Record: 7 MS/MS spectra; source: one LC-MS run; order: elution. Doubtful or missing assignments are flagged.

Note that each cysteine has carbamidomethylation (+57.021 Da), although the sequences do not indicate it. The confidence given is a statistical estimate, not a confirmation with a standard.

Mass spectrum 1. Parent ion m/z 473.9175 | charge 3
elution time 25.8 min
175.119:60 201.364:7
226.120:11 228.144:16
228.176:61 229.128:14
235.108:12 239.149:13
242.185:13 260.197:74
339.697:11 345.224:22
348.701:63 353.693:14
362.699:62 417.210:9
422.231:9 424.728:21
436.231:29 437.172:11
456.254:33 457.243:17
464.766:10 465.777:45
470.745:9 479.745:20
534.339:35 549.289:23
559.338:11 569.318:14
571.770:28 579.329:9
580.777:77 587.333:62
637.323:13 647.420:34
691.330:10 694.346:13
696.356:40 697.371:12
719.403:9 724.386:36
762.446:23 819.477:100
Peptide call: VRFPSHFSSDLK
Chance of being right: 99%
PTMs: none
Molecular formula: C65H98N18O18
Calculated monoisotopic mass: 1418.7306 Da
Matched intensity: 46%
Bonds covered: 6 of 11
Fragment ions: 235.11 [FS internal], 239.15 [b2-NH3], 242.19 [y2-H2O], 260.20 [y2], 353.69 [b6-H2O^2], 362.70 [b6^2], 417.21 [y7^2], 436.23 [b7^2], 470.75 [b8-H2O^2], 479.75 [b8^2], 549.29 [y5], 559.34 [a5], 569.32 [b5-H2O], 571.77 [b10-H2O^2], 580.78 [b10^2], 587.33 [b5], 637.32 [b11^2], 696.36 [y6], 724.39 [b6]

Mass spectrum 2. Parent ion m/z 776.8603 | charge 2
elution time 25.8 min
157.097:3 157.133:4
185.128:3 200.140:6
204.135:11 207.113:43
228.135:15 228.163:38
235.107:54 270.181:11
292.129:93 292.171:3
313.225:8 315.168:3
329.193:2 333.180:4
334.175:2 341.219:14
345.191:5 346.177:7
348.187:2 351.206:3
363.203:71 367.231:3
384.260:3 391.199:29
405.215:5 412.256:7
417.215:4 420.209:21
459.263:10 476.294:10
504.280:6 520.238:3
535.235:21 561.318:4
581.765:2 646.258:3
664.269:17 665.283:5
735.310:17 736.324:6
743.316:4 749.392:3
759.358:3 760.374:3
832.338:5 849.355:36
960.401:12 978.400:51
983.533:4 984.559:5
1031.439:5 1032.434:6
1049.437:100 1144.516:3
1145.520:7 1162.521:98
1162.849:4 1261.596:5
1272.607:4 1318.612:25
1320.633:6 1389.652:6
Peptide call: YAGVLAENAEDSEGK
Chance of being right: 99%
PTMs: none
Molecular formula: C65H101N17O27
Calculated monoisotopic mass: 1551.7053 Da
Matched intensity: 79%
Bonds covered: 12 of 14
Fragment ions: 157.10 [GV internal], 157.13 [LA-CO internal], 185.13 [LA internal], 204.14 [y2], 207.11 [a2], 228.14 [AGV internal], 235.11 [b2], 270.18 [GVL internal], 292.13 [b3], 315.17 [y3-H2O], 333.18 [y3], 341.22 [AGVL internal], 363.20 [a4], 391.20 [b4], 420.21 [y4], 504.28 [b5], 535.24 [y5], 581.77 [y11^2], 735.31 [y7], 832.34 [y8-NH3], 849.36 [y8], 960.40 [y9-H2O], 978.40 [y9], 1031.44 [y10-H2O], 1032.43 [y10-H2O iso1], 1049.44 [y10], 1144.52 [y11-H2O], 1162.52 [y11], 1261.60 [y12], 1318.61 [y13], 1389.65 [y14]

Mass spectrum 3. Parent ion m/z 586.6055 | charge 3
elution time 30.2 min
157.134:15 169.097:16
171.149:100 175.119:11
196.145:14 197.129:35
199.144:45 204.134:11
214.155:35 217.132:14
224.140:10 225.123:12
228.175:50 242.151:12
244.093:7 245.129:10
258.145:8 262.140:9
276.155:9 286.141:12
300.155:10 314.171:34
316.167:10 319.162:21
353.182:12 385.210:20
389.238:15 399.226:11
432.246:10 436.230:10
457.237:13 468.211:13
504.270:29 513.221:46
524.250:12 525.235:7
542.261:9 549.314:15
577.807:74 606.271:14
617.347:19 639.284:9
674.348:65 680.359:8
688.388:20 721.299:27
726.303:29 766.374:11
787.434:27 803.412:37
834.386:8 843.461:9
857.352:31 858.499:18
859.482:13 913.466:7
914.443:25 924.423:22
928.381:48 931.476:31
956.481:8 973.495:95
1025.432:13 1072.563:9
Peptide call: AINHIMEDLDTNEDK
Chance of being right: 90%
PTMs: none
Molecular formula: C72H116N20O29S
Calculated monoisotopic mass: 1756.7938 Da
Matched intensity: 10%
Bonds covered: 8 of 14
Protein match: Protein S100-A9 (S100A9, A0A9L0SP56)
Position in protein: 181-195
Fragment ions: 157.13 [a2], 262.14 [y2], 436.23 [b4], 525.24 [y13^3], 549.31 [b5], 606.27 [y5], 680.36 [b6], 721.30 [y6], 834.39 [y7], 924.42 [b8]
Probable co-eluting peptide: VVDALGNAIDGK [z=2] - 199.14 [b2], 204.13 [y2], 314.17 [b3], 319.16 [y3], 385.21 [b4], 432.25 [y4], 674.35 [y7], 787.43 [y8], 973.50 [y10], 1072.56 [y11]

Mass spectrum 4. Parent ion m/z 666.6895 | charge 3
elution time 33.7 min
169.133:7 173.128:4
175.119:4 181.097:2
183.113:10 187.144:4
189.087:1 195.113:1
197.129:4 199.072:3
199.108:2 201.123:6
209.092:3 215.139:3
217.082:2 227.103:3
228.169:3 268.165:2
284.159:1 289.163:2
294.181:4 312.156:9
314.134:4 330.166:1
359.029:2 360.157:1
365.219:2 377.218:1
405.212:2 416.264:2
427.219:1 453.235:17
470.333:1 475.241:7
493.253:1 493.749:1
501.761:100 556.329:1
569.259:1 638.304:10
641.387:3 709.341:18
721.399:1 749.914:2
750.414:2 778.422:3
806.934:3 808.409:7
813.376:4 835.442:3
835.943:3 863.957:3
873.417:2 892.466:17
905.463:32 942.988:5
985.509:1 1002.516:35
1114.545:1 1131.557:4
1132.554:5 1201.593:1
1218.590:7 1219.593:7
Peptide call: LTGGGGGGCGITLLRPDLQR
Chance of being right: 90%
PTMs: only the fixed ones
Molecular formula: C83H144N28O27S
Calculated monoisotopic mass: 1997.0476 Da
Matched intensity: 16%
Bonds covered: 12 of 19
Protein match: Mevalonate kinase (MVK, A0A3Q2HBZ3)
Position in protein: 418-437
Fragment ions: 175.12 [y1], 187.14 [a2], 197.13 [b2-H2O], 215.14 [b2], 416.26 [y3], 556.33 [y9^2], 641.39 [y11^2], 721.40 [y12^2], 749.91 [y13^2], 750.41 [y13^2 iso1], 778.42 [y14^2], 806.93 [y15^2], 835.44 [y16^2], 835.94 [y16^2 iso1], 863.96 [y17^2], 892.47 [y18^2], 942.99 [y19^2]
Probable co-eluting peptide: ISEPPVAYWNR [z=2] - 201.12 [b2], 289.16 [y2], 330.17 [b3], 427.22 [b4], 475.24 [y3], 638.30 [y4], 709.34 [y5], 808.41 [y6], 905.46 [y7], 1002.52 [y8], 1131.56 [y9], 1218.59 [y10]

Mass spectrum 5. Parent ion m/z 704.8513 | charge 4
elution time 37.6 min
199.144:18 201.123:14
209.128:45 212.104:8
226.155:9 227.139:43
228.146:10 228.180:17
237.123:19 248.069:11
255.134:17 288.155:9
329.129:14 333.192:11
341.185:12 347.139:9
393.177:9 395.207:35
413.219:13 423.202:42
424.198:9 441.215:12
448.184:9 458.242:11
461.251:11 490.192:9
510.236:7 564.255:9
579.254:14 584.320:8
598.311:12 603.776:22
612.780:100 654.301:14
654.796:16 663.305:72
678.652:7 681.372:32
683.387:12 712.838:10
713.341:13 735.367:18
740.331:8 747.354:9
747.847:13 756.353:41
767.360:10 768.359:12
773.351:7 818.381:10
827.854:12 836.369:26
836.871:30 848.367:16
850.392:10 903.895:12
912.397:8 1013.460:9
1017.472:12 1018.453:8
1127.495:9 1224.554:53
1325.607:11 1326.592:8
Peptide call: TVAGIIVEPIQSEGGDNHATDDFFRK
Chance of being right: 60%
Fragment ions: 201.12 [b2], 678.65 [y18^3], 740.33 [y13^2], 848.37 [y15^2], 903.90 [y16-NH3^2], 912.40 [y16^2], 1017.47 [y18^2]

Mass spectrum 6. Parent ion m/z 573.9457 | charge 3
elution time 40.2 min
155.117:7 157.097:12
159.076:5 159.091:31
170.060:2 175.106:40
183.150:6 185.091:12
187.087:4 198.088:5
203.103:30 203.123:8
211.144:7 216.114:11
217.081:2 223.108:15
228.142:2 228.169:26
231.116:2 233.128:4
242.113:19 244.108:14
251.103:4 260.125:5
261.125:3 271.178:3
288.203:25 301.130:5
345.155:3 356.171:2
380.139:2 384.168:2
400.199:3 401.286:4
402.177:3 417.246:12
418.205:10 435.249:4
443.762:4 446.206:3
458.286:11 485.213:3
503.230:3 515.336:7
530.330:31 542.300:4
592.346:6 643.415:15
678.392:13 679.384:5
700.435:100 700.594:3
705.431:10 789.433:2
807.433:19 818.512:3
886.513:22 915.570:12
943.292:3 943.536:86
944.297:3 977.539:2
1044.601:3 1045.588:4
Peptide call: SYFSEEGIEYNIIR
Chance of being right: 90%
PTMs: none
Molecular formula: C78H114N18O26
Calculated monoisotopic mass: 1718.8152 Da
Matched intensity: 13%
Bonds covered: 7 of 13
Protein match: Glucosylceramidase (GBA1, F6WDY8)
Position in protein: 198-211
Fragment ions: 223.11 [a2], 251.10 [b2], 271.18 [y2-NH3], 288.20 [y2], 401.29 [y3], 515.34 [y4], 678.39 [y5], 789.43 [y6-H2O], 807.43 [y6], 977.54 [y8]
Probable co-eluting peptide: TTGWGILEIR [z=2] - 203.10 [b2], 260.13 [b3], 417.25 [y3], 446.21 [b4], 530.33 [y4], 643.42 [y5], 700.44 [y6], 886.51 [y7], 943.54 [y8]

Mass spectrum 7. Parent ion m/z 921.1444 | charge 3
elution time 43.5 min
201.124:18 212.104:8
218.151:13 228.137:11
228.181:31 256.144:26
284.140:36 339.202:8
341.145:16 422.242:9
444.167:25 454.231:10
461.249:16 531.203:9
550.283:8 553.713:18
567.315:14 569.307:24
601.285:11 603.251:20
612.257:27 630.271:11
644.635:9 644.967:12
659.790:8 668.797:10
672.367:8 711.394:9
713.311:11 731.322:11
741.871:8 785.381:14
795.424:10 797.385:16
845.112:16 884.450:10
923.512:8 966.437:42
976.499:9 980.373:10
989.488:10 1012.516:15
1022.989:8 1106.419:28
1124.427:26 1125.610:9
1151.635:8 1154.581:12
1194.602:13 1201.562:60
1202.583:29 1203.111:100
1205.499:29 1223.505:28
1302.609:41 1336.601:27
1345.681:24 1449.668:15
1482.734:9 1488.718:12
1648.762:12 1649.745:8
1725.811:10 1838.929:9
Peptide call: DLKPENLLIDQHGYIQVTDFGFAK
Chance of being right: 98%
PTMs: none
Molecular formula: C127H193N31O38
Calculated monoisotopic mass: 2760.4123 Da
Matched intensity: 36%
Bonds covered: 16 of 23
Protein match: cAMP-dependent protein kinase catalytic subunit alpha (PRKACA, A0A3Q2IEW5)
Position in protein: 167-190
Fragment ions: 201.12 [a2], 218.15 [y2], 339.20 [b3-H2O], 341.15 [PEN internal], 422.24 [y4], 454.23 [PENL internal], 567.32 [b10-H2O^2], 569.31 [y5], 741.87 [y13^2], 785.38 [y7], 797.39 [y14-NH3^2], 845.11 [y22^3], 884.45 [y8], 923.51 [b8], 976.50 [y17^2], 1012.52 [y9], 1125.61 [y10], 1151.64 [b10], 1154.58 [y20^2], 1194.60 [y21-NH3^2], 1203.11 [y21^2], 1345.68 [y12], 1482.73 [y13], 1725.81 [y15], 1838.93 [y16]

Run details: Sample from Equus caballus. Paired proteomic comparison of seminal plasma and spermatozoa fractions obtained from the same ejaculates of adult stallions. The aim is to compare abundance-based functional specialization between the two semen compartments. Digestion protease: trypsin. Instrument: Q Exactive HF; fragmentation: HCD.